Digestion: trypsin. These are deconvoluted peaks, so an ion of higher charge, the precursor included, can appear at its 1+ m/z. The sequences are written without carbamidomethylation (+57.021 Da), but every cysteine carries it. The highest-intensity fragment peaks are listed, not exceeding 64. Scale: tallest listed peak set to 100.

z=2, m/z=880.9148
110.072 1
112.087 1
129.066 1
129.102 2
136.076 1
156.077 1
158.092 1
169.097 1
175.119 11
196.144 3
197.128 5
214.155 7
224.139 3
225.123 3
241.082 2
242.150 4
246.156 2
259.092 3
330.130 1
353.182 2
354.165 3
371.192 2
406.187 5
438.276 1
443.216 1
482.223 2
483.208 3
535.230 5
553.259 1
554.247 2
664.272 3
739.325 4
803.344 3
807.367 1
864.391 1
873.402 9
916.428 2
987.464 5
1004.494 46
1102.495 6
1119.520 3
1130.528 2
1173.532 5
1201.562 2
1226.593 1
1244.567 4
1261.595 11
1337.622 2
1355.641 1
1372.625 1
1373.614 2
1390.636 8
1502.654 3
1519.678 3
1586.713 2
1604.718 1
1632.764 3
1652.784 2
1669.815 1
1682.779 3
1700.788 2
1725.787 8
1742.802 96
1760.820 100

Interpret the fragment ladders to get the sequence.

The precursor sits at m/z 880.9148 with charge 2+, so the neutral mass is 1759.815 Da.

y series read C-terminus first; origin at water plus a proton (19.018):
y1 175.119: +156.101 = R
y2 246.156: +71.037 = A
y3 406.187: +160.031 = C(+57.02)
y4 535.230: +129.043 = E
y5 664.272: +129.042 = E
y 1004.494: +340.222 = residues left unassigned
y 1119.520: +115.026 = D
y 1261.595: +142.075 = possibly A + A
y 1390.636: +129.041 = E
y 1519.678: +129.042 = E
y 1632.764: +113.086 = L/I
Beyond the last y ion, up to the whole peptide (MH+): 128.06 = Q

The b-ion series, read from the N-terminus, with a start of 1.007 (one proton):
b2 242.150: +241.143 = possibly L/I + Q
b3 371.192: +129.042 = E
b 1226.593: +855.401 = residues left unassigned
b 1355.641: +129.048 = E
b 1586.713: +231.072 = possibly A + C(+57.02)
Step from the last b ion to MH+ less water: 156.10 = R

Result: QLEE[142.075 Da]D[340.222 Da]EECAR, incomplete where a mass is shown. Leu and Ile weigh the same, so both are written L.

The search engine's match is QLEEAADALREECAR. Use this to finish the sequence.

142.075: AA, 142.074 by calculation
340.222: ALR, 340.222 by calculation
Peptide mass: 1759.816 Da (calculated).

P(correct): 0.99
Peak annotations: 112.09 [imm. R-NH3] | 158.09 [y(1)-NH3] | 175.12 [y(1)] | 214.16 [a(2)] | 224.14 [b(2)-H2O] | 225.12 [b(2)-NH3] | 241.08 [internal-EE-H2O] | 242.15 [b(2)] | 246.16 [y(2)] | 259.09 [internal-EE] | 330.13 [internal-EEA] | 353.18 [b(3)-H2O] | 354.17 [b(3)-NH3] | 371.19 [b(3)] | 406.19 [y(3)] | 443.22 [internal-LEEA] | 482.22 [b(4)-H2O] | 483.21 [b(4)-NH3] | 535.23 [y(4)] | 553.26 [b(5)-H2O] | 554.25 [b(5)-NH3] | 664.27 [y(5)] | 739.33 [b(7)-H2O] | 803.34 [y(6)-NH3] | 916.43 [y(7)-NH3] | 987.46 [y(8)-NH3] | 1004.49 [y(8)] | 1102.50 [y(9)-NH3] | 1119.52 [y(9)] | 1173.53 [y(10)-NH3] | 1226.59 [b(11)] | 1244.57 [y(11)-NH3] | 1261.60 [y(11)] | 1337.62 [b(12)-H2O] | 1355.64 [b(12)] | 1372.63 [y(12)-H2O] | 1373.61 [y(12)-NH3] | 1390.64 [y(12)] | 1502.65 [y(13)-NH3] | 1519.68 [y(13)] | 1586.71 [b(14)] | 1632.76 [y(14)] | 1760.82 [prec]